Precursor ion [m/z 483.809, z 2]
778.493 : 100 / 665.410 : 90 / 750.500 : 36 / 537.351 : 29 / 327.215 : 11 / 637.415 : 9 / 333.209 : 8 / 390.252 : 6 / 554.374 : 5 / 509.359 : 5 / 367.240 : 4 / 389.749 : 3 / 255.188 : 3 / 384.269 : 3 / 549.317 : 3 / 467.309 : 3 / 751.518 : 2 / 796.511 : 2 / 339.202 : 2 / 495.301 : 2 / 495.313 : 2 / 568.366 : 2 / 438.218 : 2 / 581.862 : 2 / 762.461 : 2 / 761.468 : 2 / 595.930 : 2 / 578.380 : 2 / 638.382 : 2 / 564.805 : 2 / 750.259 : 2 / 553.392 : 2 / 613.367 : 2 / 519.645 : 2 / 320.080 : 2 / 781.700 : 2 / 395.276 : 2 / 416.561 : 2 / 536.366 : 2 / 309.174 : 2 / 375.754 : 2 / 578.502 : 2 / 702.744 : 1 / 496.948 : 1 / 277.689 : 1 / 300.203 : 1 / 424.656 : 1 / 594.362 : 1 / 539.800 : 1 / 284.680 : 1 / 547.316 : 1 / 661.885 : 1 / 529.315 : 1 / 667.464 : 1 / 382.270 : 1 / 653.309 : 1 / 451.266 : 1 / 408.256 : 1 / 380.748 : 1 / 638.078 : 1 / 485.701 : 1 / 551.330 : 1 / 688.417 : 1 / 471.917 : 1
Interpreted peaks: 778.493 (b7), 665.410 (b6), 750.500 (a7), 537.351 (b5), 327.215 (b3), 637.415 (a6), 333.209 (b6^2+), 509.359 (a5), 389.749 (b7^2+), 339.202 (int LPQ), 761.468 (b7-NH3), 380.748 (b7-H2O^2+)
Proposed peptide: RGLLPQLLG
ID confidence: 45%
Could also be: AVRPLQLLG [20%]
The fragments do not clearly separate these candidates.

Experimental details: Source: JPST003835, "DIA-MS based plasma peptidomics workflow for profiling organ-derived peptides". The biological material was derived from Mus musculus. Conditions of this sample: material: liver; extract: endogenous peptide extract. Enzyme field: none; sample not digested. Instrument for these spectra: timsTOF HT.